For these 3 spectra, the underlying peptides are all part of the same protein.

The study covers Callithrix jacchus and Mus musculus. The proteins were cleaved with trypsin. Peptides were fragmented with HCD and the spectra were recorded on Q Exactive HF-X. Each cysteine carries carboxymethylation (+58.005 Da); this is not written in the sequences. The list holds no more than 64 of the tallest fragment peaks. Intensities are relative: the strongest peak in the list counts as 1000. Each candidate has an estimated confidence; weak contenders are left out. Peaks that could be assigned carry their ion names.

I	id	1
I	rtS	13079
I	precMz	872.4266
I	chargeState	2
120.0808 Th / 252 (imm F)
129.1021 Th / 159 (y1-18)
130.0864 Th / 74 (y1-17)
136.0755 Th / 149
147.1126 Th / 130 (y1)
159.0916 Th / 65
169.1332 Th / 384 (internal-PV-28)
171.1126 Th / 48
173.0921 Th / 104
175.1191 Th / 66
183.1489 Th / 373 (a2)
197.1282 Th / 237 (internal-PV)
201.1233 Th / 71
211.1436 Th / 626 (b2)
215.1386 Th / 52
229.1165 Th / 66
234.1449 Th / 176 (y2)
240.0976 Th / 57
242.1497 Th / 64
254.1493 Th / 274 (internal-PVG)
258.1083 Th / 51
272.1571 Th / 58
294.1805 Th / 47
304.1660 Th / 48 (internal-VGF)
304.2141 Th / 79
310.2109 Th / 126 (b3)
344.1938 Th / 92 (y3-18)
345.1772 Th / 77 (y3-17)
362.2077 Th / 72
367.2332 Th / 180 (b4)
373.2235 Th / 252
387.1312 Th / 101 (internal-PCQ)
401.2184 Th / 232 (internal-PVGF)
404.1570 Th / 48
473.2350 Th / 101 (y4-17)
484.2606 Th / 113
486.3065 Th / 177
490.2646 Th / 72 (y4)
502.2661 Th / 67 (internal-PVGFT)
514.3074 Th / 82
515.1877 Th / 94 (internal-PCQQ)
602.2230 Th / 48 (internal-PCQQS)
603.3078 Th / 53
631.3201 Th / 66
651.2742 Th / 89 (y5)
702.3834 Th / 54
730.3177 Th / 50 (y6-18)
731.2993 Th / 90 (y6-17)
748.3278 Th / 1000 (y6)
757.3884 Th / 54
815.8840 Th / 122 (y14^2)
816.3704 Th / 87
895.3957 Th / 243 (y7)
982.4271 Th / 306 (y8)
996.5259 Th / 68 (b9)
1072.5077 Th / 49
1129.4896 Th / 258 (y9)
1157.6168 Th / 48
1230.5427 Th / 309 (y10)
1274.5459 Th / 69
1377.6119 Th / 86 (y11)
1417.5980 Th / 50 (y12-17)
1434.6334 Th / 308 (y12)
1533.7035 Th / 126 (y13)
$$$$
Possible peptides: {"LPVGFTFSFPCQQSK": "secure"}

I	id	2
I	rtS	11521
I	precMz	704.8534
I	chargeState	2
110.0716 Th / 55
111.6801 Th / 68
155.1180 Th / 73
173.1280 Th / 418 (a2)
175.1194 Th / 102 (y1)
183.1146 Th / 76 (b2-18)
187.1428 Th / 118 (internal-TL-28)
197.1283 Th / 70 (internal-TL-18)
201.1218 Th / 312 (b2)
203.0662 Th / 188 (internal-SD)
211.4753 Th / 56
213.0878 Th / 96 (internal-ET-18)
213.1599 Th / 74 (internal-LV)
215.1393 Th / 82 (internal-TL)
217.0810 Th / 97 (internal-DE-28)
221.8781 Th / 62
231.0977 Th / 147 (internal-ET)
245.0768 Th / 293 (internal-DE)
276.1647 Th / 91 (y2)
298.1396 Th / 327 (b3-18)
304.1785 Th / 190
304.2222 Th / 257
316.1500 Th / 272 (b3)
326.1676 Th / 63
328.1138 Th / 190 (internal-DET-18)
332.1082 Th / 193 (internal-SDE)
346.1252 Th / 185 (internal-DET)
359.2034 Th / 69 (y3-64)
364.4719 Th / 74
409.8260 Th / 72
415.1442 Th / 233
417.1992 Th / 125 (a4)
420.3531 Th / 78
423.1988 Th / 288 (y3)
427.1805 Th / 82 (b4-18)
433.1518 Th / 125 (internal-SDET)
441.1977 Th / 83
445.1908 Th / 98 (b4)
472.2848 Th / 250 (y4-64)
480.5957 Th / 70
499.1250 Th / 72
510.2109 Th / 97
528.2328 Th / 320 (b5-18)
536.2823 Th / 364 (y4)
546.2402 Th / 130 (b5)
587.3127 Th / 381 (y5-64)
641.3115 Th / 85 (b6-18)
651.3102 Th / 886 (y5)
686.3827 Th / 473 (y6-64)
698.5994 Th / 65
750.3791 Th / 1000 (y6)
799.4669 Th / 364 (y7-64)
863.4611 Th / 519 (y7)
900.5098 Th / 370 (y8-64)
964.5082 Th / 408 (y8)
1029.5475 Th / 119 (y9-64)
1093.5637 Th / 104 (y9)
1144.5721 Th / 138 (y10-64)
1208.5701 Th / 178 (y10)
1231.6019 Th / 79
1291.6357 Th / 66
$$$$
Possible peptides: {"LSDETLVDIM[+15.9949]TR": "secure"}

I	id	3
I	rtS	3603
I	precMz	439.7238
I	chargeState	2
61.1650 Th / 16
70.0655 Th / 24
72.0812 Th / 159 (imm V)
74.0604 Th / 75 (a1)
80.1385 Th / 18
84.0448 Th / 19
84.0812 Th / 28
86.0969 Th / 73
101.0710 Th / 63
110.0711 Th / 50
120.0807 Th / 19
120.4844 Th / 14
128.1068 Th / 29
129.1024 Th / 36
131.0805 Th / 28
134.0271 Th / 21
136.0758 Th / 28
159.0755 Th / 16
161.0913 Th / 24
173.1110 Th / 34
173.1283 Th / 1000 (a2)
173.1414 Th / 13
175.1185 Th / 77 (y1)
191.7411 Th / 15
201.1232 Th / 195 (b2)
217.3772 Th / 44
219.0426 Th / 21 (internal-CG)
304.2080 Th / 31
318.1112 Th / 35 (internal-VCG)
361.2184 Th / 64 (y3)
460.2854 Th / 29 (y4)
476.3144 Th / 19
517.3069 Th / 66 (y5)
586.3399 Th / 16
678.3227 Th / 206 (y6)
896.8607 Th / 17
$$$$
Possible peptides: {"TVCGVVSR": "secure"}

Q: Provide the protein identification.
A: hexokinase (HK1, F7A7M9, Callithrix jacchus).

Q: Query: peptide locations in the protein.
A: LSDETLVDIMTR (35-46), LPVGFTFSFPCQQSK (152-166), TVCGVVSR (825-832).

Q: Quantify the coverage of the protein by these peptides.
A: 35/921 residues (4%).